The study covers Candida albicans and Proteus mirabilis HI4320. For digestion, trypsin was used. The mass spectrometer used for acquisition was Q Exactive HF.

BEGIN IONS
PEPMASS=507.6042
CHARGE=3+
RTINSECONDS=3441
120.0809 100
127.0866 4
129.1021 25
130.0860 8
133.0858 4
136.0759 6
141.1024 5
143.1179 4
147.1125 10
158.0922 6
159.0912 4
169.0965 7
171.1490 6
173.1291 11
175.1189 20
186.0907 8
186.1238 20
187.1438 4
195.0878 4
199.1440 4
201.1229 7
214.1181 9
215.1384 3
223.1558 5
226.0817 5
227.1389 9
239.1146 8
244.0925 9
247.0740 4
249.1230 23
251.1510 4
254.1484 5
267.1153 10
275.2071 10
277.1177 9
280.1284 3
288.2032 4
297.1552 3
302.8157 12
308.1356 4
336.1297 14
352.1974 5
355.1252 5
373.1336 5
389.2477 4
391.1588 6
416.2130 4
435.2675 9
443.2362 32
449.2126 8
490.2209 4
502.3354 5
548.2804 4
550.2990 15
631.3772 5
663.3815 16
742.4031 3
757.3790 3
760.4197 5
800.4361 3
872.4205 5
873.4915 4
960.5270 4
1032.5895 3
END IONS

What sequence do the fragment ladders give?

The precursor at m/z 507.6042 with charge 3+ has a neutral mass of 1519.791 Da.

y series, read from the C-terminus, beginning at water plus a proton (19.018):
y1 147.1125: +128.0947 = K
y2 275.2071: +128.0946 = K
y4 502.3354: +227.1283 = possibly A + R, or L/I + N, or Q + V
y5 631.3772: +129.0418 = E
y6 760.4197: +129.0425 = E
y7 873.4915: +113.0718 = L/I
y8 960.5270: +87.0355 = S
MH+ exceeds the last y ion by 560.27, corresponding to a stretch that the mass alone does not identify

The b series is read from the N-terminus and starts from a proton (1.007):
b2 277.1177: +276.1104 = possibly E + F
b3 391.1588: +114.0411 = N
b4 490.2209: +99.0621 = V

Joining the ladders at b 490.2209 and y 960.5270: 71.06 = A

Partial sequence: <276.1104>NVASLEE<227.1283>KK. L stands for leucine or isoleucine, which have the same mass.

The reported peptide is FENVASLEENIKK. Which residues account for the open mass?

FE weighs 276.111, for the gap of 276.1104.
NI weighs 227.127, for the gap of 227.1283.
Peptide mass: 1519.788 Da (calculated).

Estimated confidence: 0.99
Fragment ions:
120.0809	immonium F
129.1021	y(1)-H2O
249.1230	a(2)
147.1125	y(1)
275.2071	y(2)
277.1177	b(2)
130.0860	y(1)-NH3
391.1588	b(3)
872.4205	b(8)-H2O
631.3772	y(5)
373.1336	int. EEN
355.1252	int. EEN-H2O
760.4197	y(6)
502.3354	y(4)
960.5270	y(8)
490.2209	b(4)
873.4915	y(7)
742.4031	y(6)-H2O
Likely co-fragmented peptide: ITHIDFLR (2+), giving y(1) 175.1189, b(2) 215.1384, y(2) 288.2032, b(3) 352.1974, y(3) 435.2675, y(4) 550.2990, y(5) 663.3815, y(6) 800.4361